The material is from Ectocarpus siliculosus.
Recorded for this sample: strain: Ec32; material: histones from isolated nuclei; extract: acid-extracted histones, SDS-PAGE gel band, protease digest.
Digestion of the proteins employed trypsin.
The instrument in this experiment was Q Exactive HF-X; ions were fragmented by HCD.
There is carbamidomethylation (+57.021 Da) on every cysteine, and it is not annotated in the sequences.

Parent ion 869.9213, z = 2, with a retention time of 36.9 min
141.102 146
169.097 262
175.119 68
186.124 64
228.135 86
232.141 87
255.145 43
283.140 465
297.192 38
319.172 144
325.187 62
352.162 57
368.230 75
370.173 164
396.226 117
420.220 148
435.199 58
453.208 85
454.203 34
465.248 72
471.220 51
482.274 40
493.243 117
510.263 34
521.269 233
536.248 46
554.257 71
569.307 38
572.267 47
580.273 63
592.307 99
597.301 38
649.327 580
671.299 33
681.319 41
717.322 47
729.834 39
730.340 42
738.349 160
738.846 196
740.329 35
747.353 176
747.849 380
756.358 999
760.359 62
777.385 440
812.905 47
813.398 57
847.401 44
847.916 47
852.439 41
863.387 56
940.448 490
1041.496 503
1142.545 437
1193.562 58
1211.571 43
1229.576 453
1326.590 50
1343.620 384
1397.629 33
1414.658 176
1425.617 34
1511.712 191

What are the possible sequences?
GGLPANSTTYQGATTSGR (99%)

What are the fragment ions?
141.102 [PA-CO internal] | 169.097 [PA internal] | 175.119 [y1] | 228.135 [b3] | 232.141 [y2] | 283.140 [PAN internal] | 297.192 [a4] | 319.172 [y3] | 325.187 [b4] | 368.230 [a5] | 370.173 [PANS internal] | 396.226 [b5] | 420.220 [y4] | 471.220 [PANST internal] | 482.274 [a6] | 493.243 [b6-NH3] | 510.263 [b6] | 521.269 [y5] | 569.307 [a7] | 572.267 [PANSTT internal] | 580.273 [b7-NH3] | 592.307 [y6] | 597.301 [b7] | 649.327 [y7] | 681.319 [b8-NH3] | 747.353 [y15-H2O^2] | 747.849 [y15-NH3^2] | 756.358 [y15^2] | 760.359 [y8-NH3] | 777.385 [y8] | 812.905 [y16^2] | 940.448 [y9] | 1041.496 [y10] | 1142.545 [y11] | 1211.571 [y12-H2O] | 1229.576 [y12] | 1326.590 [y13-NH3] | 1343.620 [y13] | 1397.629 [y14-NH3] | 1414.658 [y14] | 1511.712 [y15]

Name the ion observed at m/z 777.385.
The ion y8 accounts for m/z 777.385: the last 8 residues (QGATTSGR), charge 1+.

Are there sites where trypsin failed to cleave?
No site was missed.